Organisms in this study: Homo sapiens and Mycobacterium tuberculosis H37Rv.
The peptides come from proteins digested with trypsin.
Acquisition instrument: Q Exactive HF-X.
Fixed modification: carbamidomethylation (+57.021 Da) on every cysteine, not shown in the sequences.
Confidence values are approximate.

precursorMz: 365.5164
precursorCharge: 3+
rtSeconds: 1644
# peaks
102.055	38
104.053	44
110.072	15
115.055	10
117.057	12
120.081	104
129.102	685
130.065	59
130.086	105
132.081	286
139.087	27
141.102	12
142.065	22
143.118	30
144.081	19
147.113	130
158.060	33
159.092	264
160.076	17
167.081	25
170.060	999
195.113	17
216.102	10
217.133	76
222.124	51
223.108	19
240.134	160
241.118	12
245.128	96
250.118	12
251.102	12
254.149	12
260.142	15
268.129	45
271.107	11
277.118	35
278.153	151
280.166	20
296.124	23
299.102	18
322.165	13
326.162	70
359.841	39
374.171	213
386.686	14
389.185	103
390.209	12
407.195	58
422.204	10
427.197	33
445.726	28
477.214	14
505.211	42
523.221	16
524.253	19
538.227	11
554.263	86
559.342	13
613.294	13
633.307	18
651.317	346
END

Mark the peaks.
147.11 (y(1)+), 278.15 (y(2)+), 407.20 (y(3)+), 554.26 (y(4)+), 651.32 (y(5)+), 326.16 (y(5)++), 390.21 (y(6)++), 129.10 (y(1)-H2O+), 130.09 (y(1)-NH3+), 260.14 (y(2)-H2O+), 389.19 (y(3)-H2O+), 633.31 (y(5)-H2O+), 445.73 (y(7)-H2O++), 427.20 (b(3)-NH3+), 524.25 (b(4)-NH3+), 359.84 (parent-NH3+++), 374.17 (int(PFE)), 505.21 (int(PFEM)), 102.06 (E immonium), 104.05 (M immonium), 120.08 (F immonium), 159.09 (W immonium)

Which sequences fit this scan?
WEKPFEMK
Confidence: almost certain, 99%

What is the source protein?
Alpha-1-antiproteinase (SERPINA1, P34955, Bos taurus), residues 216 to 223.